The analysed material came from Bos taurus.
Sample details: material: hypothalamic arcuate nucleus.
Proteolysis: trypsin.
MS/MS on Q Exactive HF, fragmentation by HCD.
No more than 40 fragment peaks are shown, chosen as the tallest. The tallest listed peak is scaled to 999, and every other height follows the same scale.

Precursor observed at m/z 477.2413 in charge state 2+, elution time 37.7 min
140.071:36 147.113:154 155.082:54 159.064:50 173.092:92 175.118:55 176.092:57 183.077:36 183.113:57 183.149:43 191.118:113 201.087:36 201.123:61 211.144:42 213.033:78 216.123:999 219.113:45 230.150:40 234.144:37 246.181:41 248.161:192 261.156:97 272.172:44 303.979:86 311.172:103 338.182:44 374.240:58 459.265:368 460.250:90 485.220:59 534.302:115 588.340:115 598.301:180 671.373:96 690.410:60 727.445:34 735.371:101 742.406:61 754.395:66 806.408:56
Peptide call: FAM[Oxidation]DVIGGK, probability 0.99
PTMs: oxidation on M3
Theoretical neutral mass: 952.4688 Da
Precursor error: -0.8 ppm
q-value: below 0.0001
Source protein: Tyrosine-protein phosphatase non-receptor type 23 (PTPN23, E1BIU7)
Species: Bos taurus
Peak identities: [(147.113, "y1+"), (588.340, "y6+"), (191.118, "a2+"), (735.371, "y7+"), (261.156, "y3+"), (671.373, "y7-CH4SO+"), (742.406, "y8-CH4SO+"), (374.240, "y4+"), (806.408, "y8+"), (219.113, "b2+")]